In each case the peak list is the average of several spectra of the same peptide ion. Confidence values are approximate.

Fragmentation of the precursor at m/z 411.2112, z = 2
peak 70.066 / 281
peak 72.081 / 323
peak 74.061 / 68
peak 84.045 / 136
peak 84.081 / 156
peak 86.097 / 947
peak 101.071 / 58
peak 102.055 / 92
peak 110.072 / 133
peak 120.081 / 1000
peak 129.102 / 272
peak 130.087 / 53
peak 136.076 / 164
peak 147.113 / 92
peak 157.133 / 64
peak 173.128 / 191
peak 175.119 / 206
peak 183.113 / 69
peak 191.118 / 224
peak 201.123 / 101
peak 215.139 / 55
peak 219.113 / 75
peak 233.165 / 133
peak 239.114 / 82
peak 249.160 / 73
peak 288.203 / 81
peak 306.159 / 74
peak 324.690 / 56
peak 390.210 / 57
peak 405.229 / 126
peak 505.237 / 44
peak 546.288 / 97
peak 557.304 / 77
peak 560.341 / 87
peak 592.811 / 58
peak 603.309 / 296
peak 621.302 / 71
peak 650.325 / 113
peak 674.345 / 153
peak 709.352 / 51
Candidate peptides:
- FAGEEIR, probability 99%
Modifications: none; Elemental formula: C36H56N10O12; Order not fixed by the main ion series: none
Assigned peaks:
peak 70.066 / 281 = unassigned
peak 72.081 / 323 = unassigned
peak 74.061 / 68 = unassigned
peak 84.045 / 136 = imm(E-H2O)
peak 84.081 / 156 = unassigned
peak 86.097 / 947 = imm(L/I)
peak 101.071 / 58 = unassigned
peak 102.055 / 92 = imm(E)
peak 110.072 / 133 = unassigned
peak 120.081 / 1000 = imm(F)
peak 129.102 / 272 = unassigned
peak 130.087 / 53 = unassigned
peak 136.076 / 164 = unassigned
peak 147.113 / 92 = unassigned
peak 157.133 / 64 = unassigned
peak 173.128 / 191 = unassigned
peak 175.119 / 206 = y1
peak 183.113 / 69 = unassigned
peak 191.118 / 224 = a2
peak 201.123 / 101 = unassigned
peak 215.139 / 55 = unassigned
peak 219.113 / 75 = b2
peak 233.165 / 133 = unassigned
peak 239.114 / 82 = unassigned
peak 249.160 / 73 = unassigned
peak 288.203 / 81 = y2
peak 306.159 / 74 = unassigned
peak 324.690 / 56 = unassigned
peak 390.210 / 57 = unassigned
peak 405.229 / 126 = unassigned
peak 505.237 / 44 = unassigned
peak 546.288 / 97 = y4
peak 557.304 / 77 = unassigned
peak 560.341 / 87 = unassigned
peak 592.811 / 58 = unassigned
peak 603.309 / 296 = y5
peak 621.302 / 71 = unassigned
peak 650.325 / 113 = unassigned
peak 674.345 / 153 = y6
peak 709.352 / 51 = unassigned

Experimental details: Sampled organism(s): Escherichia coli. Precursors were fragmented using HCD.